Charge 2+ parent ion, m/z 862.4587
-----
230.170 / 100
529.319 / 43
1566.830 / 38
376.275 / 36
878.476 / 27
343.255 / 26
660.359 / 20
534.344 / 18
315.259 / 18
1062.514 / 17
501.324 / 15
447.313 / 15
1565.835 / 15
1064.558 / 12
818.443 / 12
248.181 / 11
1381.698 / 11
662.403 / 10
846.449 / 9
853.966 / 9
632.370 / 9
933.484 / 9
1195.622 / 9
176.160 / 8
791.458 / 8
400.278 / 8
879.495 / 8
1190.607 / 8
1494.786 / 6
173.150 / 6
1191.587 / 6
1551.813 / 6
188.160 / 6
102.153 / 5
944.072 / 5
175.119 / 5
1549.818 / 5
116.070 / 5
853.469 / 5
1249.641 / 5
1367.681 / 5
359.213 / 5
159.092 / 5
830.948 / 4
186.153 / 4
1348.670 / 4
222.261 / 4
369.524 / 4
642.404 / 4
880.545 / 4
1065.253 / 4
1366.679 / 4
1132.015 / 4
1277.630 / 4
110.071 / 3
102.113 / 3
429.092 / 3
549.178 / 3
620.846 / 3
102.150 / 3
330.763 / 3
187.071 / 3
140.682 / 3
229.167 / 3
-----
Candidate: (+229.16)-LGEMWSEQSAK(+229.16)
Estimated confidence: 99%
Chemical formula: C70[13C]8H124N16[15N]2O23S
Calculated mass: 1722.9017 Da
Error: +0.7 ppm
Share of listed intensity explained: 54%
Backbone bonds with an ion: 9 of 10
Fragment ions:
376.275 → y1
447.313 → y2
534.344 → y3
662.403 → y4
878.476 → y6
1064.558 → y7
343.255 → b1
400.278 → b2
529.319 → b3
660.359 → b4
1062.514 → b7
315.259 → a1
501.324 → a3
187.071 → internal GE
159.092 → immonium W
230.170 → tag ion

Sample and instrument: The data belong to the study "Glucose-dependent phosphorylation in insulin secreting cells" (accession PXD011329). The sample was prepared from Rattus norvegicus. Conditions of this sample: strain: INS-1E; material: cell lysate; medium: Krebs-Ringer bicarbonate HEPES buffer; multiplexed conditions: high glucose 16.7 mM and low glucose 2.5 mM at 5, 30 and 60 min. Protein cleavage by trypsin. Measured on LTQ Orbitrap Elite.